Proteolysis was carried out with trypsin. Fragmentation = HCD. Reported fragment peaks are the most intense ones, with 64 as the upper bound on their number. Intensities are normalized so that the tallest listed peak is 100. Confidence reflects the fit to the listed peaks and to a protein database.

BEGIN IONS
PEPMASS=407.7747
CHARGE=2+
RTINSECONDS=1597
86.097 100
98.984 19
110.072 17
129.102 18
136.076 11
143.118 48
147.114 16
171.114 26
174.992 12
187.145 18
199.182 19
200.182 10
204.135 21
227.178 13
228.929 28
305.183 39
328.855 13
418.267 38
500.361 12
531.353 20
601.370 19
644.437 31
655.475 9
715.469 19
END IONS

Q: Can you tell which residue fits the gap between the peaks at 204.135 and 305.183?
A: A residue mass of 101.048, that of threonine (T), matches the observed gap of 101.048.

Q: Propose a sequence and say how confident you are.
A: VAIILTGK [0.99]

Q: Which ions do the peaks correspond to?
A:
y1: 147.114
y2: 204.135
y3: 305.183
y4: 418.267
y5: 531.353
y6: 644.437
y7: 715.469
b2: 171.114
y1-H2O: 129.102
a2: 143.118
internal II-CO: 199.182
internal II: 227.178
imm. L/I: 86.097